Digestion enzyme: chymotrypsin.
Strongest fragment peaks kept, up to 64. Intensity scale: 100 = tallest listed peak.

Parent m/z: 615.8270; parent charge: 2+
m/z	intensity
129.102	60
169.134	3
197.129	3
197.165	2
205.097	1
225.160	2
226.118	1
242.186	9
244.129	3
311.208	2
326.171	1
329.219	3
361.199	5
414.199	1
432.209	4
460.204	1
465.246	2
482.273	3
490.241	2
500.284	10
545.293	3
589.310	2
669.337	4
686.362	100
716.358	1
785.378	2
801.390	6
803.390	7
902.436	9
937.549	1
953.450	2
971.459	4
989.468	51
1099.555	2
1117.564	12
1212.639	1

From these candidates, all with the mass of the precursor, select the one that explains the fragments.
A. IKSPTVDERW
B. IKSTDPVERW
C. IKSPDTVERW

IKSTDPVERW (B). Matched ions (b and y): 8 for A, 12 for B and 9 for C.

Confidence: secure
Peak annotations:
  169.134 int PV-CO
  197.129 int PV
  205.097 y1
  225.160 b2-NH3
  242.186 b2
  311.208 b3-H2O
  326.171 int PVE
  329.219 b3
  361.199 y2
  432.209 int KSTD
  482.273 int PVER
  490.241 y3
  545.293 b5
  589.310 y4
  669.337 y5-NH3
  686.362 y5
  801.390 y6
  902.436 y7
  971.459 y8-H2O
  989.468 y8
  1099.555 y9-H2O
  1117.564 y9